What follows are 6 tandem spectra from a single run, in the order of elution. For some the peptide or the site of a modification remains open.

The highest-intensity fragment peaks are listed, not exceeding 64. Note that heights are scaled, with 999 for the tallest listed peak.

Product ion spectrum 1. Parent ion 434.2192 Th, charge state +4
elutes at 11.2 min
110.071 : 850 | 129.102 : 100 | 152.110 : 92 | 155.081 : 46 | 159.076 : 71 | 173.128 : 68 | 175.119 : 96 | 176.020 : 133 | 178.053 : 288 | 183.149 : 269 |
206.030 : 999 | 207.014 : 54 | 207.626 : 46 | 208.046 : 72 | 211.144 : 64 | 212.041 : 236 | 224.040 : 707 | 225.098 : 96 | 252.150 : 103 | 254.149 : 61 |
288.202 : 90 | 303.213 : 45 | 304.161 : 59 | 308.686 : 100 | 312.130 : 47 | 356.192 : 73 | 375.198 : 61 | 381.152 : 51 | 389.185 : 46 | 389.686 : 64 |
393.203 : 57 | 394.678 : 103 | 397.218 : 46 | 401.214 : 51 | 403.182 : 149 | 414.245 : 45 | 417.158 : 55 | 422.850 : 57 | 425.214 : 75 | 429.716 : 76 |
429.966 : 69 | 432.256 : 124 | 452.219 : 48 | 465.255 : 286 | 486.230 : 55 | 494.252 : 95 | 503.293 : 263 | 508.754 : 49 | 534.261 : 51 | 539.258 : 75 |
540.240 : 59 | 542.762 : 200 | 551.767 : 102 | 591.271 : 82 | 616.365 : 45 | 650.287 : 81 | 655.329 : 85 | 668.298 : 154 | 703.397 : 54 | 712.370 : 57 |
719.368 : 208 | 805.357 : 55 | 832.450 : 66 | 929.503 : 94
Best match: HSSINEHPISEAERK [0.99]
Intensity explained: 51%; Neutral mass: 1732.848 Da; Stretches of unproven order: H1-S2, R14-K15
Assignments: 110.07 is immonium H, 129.10 is y1-H2O, 152.11 is y2++, 183.15 is int(PI-CO), 207.63 is y3-H2O++, 211.14 is int(PI), 225.10 is b2, 252.15 is y4++, 303.21 is y2, 312.13 is b3, 356.19 is y9+++, 381.15 is int(NEH), 397.22 is a4, 403.18 is b7++, 414.25 is y3-H2O, 417.16 is int(SEAE), 425.21 is b4, 429.72 is precursor-H2O++++, 429.97 is precursor-NH3++++, 432.26 is y3, 465.26 is y8++, 486.23 is int(EAER), 503.29 is y4, 539.26 is b5, 542.76 is b10-H2O++, 551.77 is b10++, 650.29 is b6-H2O, 655.33 is y11++, 668.30 is b6, 719.37 is y6, 805.36 is b7, 832.45 is y7, 929.50 is y8

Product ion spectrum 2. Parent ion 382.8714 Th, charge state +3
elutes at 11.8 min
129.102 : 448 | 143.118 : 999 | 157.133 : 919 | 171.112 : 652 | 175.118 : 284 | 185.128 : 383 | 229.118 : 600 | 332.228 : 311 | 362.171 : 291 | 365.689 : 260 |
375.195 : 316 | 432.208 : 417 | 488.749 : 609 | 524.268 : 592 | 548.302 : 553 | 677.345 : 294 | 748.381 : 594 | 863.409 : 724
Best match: VALDAETDKGK [0.99]
Intensity explained: 90%; Neutral mass: 1145.592 Da; Stretches of unproven order: T7-D8, K9-K11
Assignments: 129.10 is y1-H2O, 143.12 is a2, 157.13 is int(AL-CO), 171.11 is b2, 185.13 is int(AL), 229.12 is int(LD), 332.23 is y3, 365.69 is y7-H2O++, 432.21 is y8++, 488.75 is y9++, 524.27 is y10++, 548.30 is y5, 677.35 is y6, 748.38 is y7, 863.41 is y8

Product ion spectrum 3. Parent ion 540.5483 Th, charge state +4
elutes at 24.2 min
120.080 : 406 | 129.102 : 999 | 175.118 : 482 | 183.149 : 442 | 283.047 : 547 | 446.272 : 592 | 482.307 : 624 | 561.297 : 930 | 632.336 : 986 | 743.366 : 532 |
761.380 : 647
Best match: KFEAGVVKDPITIEADATVR [0.90]
Intensity explained: 64%; Neutral mass: 2158.164 Da; Stretches of unproven order: K1-V6, V7-I13, E14-A15, A17-V19
Assignments: 120.08 is immonium F, 175.12 is y1, 446.27 is y4, 561.30 is y5, 632.34 is b6, 743.37 is y7-H2O, 761.38 is y7

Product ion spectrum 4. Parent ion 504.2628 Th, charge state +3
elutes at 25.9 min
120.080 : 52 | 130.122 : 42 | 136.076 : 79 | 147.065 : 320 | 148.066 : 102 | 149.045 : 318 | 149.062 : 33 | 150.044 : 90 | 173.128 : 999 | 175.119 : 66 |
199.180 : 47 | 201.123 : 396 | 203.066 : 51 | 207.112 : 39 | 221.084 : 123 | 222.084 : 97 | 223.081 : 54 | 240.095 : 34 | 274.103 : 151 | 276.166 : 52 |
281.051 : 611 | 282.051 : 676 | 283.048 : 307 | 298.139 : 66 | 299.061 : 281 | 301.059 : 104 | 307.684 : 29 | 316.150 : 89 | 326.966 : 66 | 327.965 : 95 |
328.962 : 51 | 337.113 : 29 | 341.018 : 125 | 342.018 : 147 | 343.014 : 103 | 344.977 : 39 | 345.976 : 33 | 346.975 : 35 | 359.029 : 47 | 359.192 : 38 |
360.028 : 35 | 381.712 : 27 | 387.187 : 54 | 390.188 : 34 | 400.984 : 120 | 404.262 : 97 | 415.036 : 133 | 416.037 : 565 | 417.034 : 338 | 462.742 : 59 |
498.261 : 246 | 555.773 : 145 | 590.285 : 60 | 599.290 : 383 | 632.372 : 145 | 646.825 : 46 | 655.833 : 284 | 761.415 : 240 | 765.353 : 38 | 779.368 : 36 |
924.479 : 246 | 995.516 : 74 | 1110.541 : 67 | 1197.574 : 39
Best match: SLISDAYEEVKTR [0.50]; alternatively SLLSDAYEEVKTR [0.50]
Mass alone cannot separate the I and L versions.
Neutral mass: 1509.767 Da
Assignments, assuming the first: 136.08 is immonium Y, 173.13 is a2, 175.12 is y1, 201.12 is b2, 274.10 is int(SDA), 276.17 is y2, 298.14 is int(ISD-H2O), 307.68 is y5-H2O++, 316.15 is int(ISD), 387.19 is int(ISDA), 404.26 is y3, 462.74 is y7++, 498.26 is y8++, 555.77 is y9++, 590.29 is y10-H2O++, 599.29 is y10++, 632.37 is y5, 646.83 is y11-H2O++, 655.83 is y11++, 761.42 is y6, 924.48 is y7, 995.52 is y8, 1110.54 is y9, 1197.57 is y10

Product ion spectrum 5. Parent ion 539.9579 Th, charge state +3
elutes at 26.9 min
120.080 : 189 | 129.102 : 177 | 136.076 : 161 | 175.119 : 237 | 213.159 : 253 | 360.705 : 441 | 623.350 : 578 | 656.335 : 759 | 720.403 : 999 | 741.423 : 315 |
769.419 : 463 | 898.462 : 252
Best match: KSQTFKSSTTALYR [0.60]
Neutral mass: 1616.852 Da
Assignments: 120.08 is immonium F, 136.08 is immonium Y, 175.12 is y1, 360.71 is b6++, 623.35 is y5, 720.40 is b6, 898.46 is y8

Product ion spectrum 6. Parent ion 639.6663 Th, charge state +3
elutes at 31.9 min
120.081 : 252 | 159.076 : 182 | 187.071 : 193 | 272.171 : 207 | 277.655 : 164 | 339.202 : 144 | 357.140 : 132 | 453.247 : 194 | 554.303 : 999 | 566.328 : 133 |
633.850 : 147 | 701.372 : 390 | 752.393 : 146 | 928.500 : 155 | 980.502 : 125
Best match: DASTYIPLQNLFPGQPR [0.90]
Intensity explained: 92%; Neutral mass: 1915.977 Da; Stretches of unproven order: D1-A2, S3-I6, P7-Q9, N10-L11, P13-Q15, P16-R17
Assignments: 120.08 is immonium F, 159.08 is a2, 187.07 is b2, 272.17 is y2, 277.66 is y5++, 339.20 is int(PLQ), 357.14 is b4-H2O, 453.25 is int(PLQN), 554.30 is y5, 566.33 is int(PLQNL), 633.85 is y11++, 701.37 is y6, 928.50 is y8

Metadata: Metaproteomic analysis of biological traces recovered from historical garments to identify proteins from humans, microbes and other organisms. Thirteen textile samples were analysed. Sample details: material: biological traces on historical clothing; extract: SDS-PAGE single band, trypsin digest. Digested with trypsin. The instrument was Orbitrap Astral.